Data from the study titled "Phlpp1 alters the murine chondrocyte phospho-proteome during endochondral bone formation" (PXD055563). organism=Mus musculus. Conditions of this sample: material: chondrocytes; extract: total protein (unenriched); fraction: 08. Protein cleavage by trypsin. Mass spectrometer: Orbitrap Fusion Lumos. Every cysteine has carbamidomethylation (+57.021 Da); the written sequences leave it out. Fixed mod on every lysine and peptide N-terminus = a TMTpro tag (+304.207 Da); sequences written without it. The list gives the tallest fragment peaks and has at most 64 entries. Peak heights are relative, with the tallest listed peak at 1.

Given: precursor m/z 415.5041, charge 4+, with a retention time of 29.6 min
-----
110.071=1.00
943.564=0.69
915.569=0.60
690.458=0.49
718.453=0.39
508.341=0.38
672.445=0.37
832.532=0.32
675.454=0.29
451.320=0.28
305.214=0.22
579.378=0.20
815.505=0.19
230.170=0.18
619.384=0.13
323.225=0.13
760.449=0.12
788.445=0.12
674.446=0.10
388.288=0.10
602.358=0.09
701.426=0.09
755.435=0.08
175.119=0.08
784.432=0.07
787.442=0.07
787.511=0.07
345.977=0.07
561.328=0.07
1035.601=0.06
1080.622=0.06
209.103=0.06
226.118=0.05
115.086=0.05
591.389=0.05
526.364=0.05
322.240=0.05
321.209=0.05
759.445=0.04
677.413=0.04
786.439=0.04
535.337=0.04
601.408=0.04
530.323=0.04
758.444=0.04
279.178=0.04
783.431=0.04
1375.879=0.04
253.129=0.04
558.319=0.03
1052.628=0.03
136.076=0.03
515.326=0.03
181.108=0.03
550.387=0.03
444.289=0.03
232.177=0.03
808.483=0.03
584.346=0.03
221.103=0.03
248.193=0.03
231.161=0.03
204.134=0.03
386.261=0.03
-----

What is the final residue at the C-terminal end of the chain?
Lysine (K).

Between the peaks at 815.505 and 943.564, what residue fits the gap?
Gap: 128.059 | Match: glutamine (Q) | Residue mass: 128.059

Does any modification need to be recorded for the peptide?
Modifications to report: none.

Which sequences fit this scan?
RASVPQHAGK - confident, 99%

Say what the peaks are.
immonium H at 110.071, b(6) at 943.564, a(6) at 915.569, a(4) at 690.458, b(4) at 718.453, y(2) at 508.341, y(1) at 451.320, intact tag at 305.214, y(3) at 579.378, b(5) at 815.505, b(3) at 619.384, b(3)-NH3 at 602.358, b(4)-NH3 at 701.426, a(5) at 787.511, b(7) at 1080.622, internal HA at 209.103, internal PQ at 226.118, a(3) at 591.389, a(7) at 1052.628, b(2)-NH3 at 515.326, internal HA-CO at 181.108, b(1) 2+ at 231.161

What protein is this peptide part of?
Nucleolar and coiled-body phosphoprotein 1 (Nolc1, E9Q5C9), residues 114 to 123.

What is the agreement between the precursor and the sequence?
The expected m/z is 415.5041, making the error 0.0 ppm.

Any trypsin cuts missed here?
Number missed: 1, directly after R1.

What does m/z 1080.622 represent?
m/z 1080.622: b(7), the first 7 residues (RASVPQH), charge 1+.